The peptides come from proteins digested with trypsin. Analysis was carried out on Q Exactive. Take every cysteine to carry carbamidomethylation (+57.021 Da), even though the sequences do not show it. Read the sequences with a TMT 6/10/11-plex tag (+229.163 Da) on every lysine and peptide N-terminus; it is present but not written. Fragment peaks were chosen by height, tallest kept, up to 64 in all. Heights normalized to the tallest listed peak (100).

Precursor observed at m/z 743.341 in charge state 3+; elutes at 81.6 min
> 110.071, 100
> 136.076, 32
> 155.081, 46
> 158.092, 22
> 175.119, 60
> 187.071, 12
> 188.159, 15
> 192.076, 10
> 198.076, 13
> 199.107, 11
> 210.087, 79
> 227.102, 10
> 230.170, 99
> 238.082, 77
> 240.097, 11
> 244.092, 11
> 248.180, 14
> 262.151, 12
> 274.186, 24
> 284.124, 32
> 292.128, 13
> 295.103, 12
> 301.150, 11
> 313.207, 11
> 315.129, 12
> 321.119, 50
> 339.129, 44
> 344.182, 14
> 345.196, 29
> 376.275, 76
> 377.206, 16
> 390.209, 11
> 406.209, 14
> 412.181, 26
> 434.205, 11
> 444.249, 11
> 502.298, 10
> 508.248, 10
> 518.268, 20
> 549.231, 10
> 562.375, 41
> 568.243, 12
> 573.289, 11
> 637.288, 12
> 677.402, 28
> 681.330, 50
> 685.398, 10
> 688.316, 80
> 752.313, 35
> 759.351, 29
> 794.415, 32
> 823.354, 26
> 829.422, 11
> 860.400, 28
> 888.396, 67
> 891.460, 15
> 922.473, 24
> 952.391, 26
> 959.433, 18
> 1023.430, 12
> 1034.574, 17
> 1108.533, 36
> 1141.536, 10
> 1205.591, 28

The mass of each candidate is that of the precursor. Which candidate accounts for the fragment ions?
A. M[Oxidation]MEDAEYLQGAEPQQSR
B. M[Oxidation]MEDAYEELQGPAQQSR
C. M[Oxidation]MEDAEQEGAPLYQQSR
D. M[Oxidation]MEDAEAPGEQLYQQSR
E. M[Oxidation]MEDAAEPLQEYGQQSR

D: M[Oxidation]MEDAEAPGEQLYQQSR. The counts of b and y ions that match are 10 for A, 9 for B, 13 for C, 16 for D and 13 for E.

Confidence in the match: high, 90%
Alternatives: MM[Oxidation]EDAEAPGEQLYQQSR (very low, 5%)
Fragment ions for the leading candidate:
175.12,y1
262.15,y2
390.21,y3
518.27,y4
681.33,y5
794.42,y6
922.47,y7
1108.53,y9
1205.59,y10
377.21,b1
508.25,b2
637.29,b3
752.31,b4
823.35,b5
952.39,b6
1023.43,b7
158.09,y1-NH3
444.25,b2-CH4SO
573.29,b3-CH4SO
688.32,b4-CH4SO
759.35,b5-CH4SO
888.40,b6-CH4SO
959.43,b7-CH4SO
284.12,PGE internal
315.13,GEQ internal
412.18,PGEQ internal
136.08,Imm-Y
230.17,intact tag